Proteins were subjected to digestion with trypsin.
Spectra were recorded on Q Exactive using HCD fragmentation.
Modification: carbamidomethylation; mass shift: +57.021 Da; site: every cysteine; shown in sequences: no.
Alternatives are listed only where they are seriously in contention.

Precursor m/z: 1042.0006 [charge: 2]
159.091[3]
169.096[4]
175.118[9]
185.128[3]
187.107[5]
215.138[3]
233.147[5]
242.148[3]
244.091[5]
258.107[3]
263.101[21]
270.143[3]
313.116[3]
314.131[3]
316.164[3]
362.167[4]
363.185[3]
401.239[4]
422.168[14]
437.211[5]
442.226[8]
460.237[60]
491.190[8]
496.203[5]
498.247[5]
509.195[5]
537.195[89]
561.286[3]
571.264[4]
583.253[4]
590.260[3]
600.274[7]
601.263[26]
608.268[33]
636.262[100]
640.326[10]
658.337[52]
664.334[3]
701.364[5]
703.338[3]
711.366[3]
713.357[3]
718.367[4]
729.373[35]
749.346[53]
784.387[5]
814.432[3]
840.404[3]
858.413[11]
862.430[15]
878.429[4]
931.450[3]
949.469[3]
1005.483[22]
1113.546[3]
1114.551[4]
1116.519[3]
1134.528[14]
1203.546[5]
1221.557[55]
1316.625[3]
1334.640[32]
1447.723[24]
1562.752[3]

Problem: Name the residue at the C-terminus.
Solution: Lysine, i.e. K.

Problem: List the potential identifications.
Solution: [Gln->pyro-Glu]-QYFDVLLSEFEAPTPSEK
Estimated probability: 99%
Alternatives: -

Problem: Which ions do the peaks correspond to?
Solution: internal-AP at 169.096, internal-FD at 263.101, internal-APT at 270.143, internal-PSE at 314.131, internal-FDV at 362.167, y3 at 363.185, b3 at 422.168, y4-18 at 442.226, y4 at 460.237, b4 at 537.195, y5 at 561.286, a5 at 608.268, b5 at 636.262, y6-18 at 640.326, y6 at 658.337, y7-18 at 711.366, y7 at 729.373, b6 at 749.346, y8-18 at 840.404, y8 at 858.413, b7 at 862.430, b8-18 at 931.450, b8 at 949.469, y9 at 1005.483, y10-18 at 1116.519, y10 at 1134.528, y11-18 at 1203.546, y11 at 1221.557, y12-18 at 1316.625, y12 at 1334.640, y13 at 1447.723

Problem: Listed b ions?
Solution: b3, b4, b5, b6, b7 and b8.

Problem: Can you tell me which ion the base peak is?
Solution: Peak at m/z 636.262, assigned b5: the first 5 residues (QYFDV), charge 1+.